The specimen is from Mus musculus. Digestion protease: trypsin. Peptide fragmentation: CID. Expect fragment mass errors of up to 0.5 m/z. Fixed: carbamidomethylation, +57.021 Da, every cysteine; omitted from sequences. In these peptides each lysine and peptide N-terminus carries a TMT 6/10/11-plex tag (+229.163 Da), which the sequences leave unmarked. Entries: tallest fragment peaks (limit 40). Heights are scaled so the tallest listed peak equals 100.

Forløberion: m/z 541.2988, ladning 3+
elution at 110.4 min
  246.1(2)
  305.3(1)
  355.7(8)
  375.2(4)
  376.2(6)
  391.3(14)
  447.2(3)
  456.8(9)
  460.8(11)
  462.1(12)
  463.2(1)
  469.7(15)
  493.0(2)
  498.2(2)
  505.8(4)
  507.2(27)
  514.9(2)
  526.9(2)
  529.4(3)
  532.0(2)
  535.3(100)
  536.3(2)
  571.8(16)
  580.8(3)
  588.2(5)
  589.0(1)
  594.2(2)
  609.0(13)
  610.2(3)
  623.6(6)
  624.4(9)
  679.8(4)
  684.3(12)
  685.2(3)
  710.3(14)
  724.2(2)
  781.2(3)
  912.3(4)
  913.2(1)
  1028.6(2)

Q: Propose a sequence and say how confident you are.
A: IILDPMTFSEAR (confidence 0.99)

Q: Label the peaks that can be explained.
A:
535.3 precursor-H2O 3+
507.2 b7 2+
571.8 b8-H2O 2+
469.7 y8 2+
710.3 y6
391.3 b5 2+
609.0 y5
462.1 y4
684.3 b4
460.8 y8-H2O 2+
624.4 b9 2+
456.8 b6 2+
355.7 y6 2+
912.3 b6
375.2 y3
679.8 b10-H2O 2+
610.2 y5 isotope
685.2 b4 isotope
580.8 b8 2+
246.1 y2
463.2 y4 isotope
913.2 b6 isotope

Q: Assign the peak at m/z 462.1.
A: For m/z 462.1, the assignment is y4: the last 4 residues (SEAR), charge 1+.

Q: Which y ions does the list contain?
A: y2, y3, y4, y5, y6 and y8.

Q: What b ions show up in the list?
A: b4, b5, b6, b7, b8 and b9.